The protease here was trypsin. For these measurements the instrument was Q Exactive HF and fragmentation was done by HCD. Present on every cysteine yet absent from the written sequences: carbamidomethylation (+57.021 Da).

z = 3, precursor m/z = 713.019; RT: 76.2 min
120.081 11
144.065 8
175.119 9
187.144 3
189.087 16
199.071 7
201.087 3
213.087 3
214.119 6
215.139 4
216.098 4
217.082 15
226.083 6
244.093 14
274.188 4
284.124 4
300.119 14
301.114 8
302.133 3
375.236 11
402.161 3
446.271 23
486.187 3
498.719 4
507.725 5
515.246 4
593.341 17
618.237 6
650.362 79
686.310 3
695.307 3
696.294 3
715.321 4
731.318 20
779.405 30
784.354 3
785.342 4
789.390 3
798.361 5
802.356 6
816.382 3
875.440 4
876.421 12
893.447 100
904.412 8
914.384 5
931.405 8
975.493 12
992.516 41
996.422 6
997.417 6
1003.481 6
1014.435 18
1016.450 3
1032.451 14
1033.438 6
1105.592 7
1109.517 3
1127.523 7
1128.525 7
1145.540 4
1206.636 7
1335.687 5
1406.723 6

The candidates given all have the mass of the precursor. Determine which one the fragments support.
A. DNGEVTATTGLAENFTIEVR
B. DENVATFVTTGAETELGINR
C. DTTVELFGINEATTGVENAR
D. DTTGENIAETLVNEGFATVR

Best fit: D

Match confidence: 99%
Peak identities: 175.119 = y1 | 274.188 = y2 | 375.236 = y3 | 446.271 = y4 | 593.341 = y5 | 650.362 = y6 | 779.405 = y7 | 893.447 = y8 | 992.516 = y9 | 1105.592 = y10 | 1206.636 = y11 | 1335.687 = y12 | 1406.723 = y13 | 217.082 = b2 | 618.237 = b6 | 731.318 = b7 | 802.356 = b8 | 931.405 = b9 | 1032.451 = b10 | 1145.540 = b11 | 875.440 = y8-18 | 876.421 = y8-17 | 975.493 = y9-17 | 199.071 = b2-18 | 300.119 = b3-18 | 486.187 = b5-18 | 784.354 = b8-18 | 1014.435 = b10-18 | 1127.523 = b11-18 | 189.087 = a2 | 187.144 = int. TL-28 | 201.087 = int. AE | 214.119 = int. VN | 215.139 = int. TL | 216.098 = int. EN-28 | 226.083 = int. EN-18 | 244.093 = int. EN | 284.124 = int. AET-18 | 301.114 = int. GEN | 302.133 = int. AET | 402.161 = int. TGEN | 120.081 = imm(F) | 1128.525 = b11-18 isotope